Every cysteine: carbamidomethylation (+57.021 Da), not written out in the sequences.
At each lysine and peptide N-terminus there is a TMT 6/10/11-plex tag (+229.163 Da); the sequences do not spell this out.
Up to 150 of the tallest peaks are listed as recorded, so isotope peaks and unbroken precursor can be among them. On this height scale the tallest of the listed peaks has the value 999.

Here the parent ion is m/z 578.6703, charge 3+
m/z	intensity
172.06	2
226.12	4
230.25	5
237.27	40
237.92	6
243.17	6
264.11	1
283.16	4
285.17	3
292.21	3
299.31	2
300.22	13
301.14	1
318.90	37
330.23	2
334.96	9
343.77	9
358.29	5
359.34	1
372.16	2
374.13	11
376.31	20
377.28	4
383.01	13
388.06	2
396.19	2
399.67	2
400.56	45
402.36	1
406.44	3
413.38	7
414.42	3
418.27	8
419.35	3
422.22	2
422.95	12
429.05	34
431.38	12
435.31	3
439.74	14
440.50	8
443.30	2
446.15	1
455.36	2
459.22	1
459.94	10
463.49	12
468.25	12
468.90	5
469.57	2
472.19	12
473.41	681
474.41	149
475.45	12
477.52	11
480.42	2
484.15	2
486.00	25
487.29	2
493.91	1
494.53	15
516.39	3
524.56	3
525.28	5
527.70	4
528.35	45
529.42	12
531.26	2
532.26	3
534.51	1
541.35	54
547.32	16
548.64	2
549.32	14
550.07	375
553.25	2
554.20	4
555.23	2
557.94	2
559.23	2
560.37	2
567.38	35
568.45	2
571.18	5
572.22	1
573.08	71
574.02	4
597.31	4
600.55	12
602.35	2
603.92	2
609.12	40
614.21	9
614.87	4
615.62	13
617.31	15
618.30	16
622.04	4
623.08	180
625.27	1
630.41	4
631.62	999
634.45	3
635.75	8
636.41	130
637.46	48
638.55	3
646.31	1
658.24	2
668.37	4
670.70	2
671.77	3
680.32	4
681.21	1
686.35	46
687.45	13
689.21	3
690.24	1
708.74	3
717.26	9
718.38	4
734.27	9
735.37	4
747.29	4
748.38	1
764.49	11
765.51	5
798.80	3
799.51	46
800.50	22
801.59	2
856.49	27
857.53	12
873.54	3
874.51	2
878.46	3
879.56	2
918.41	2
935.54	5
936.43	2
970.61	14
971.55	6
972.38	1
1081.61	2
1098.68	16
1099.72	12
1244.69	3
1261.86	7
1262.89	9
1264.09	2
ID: QAVSALGNQYPK
Conf.: firm
Mods: only the fixed ones
Chemical formula: C72[13C]8H130N18[15N]2O22
Calculated mass: 1732.9878 Da
Error: +0.8 ppm
Explained intensity: 73%
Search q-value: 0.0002
Source protein: Uncharacterized protein (PAPYR_6931, A0ABQ8UEA1)
Observed mass: 1732.989 Da
Residues whose order the peaks leave open: Q1-V3, S4-A5
Fragment assignments: y1 +K (376.31); y2 +P (473.41); y2++ (237.27); y3 +Y (636.41); y3++ (318.90); b3 +QAV (528.35); b5 +SA (686.35); b6 +L (799.51); b6++ (400.56); b7 +G (856.49); b7++ (429.05); b8++ +N (486.00); b9++ +Q (550.07); b10++ +Y (631.62); y1 isotope (377.28); y2 isotope (474.41); b3 isotope (529.42); y3 isotope (637.46); b5 isotope (687.45); b6 isotope (800.50); b7 isotope (857.53)

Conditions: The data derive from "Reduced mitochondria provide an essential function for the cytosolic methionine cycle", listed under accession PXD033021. The sample material stems from Paratrimastix pyriformis. Proteins were digested with trypsin. Acquired on Orbitrap Fusion with CID. Fragments were measured at unit resolution, so match them within 0.5 m/z.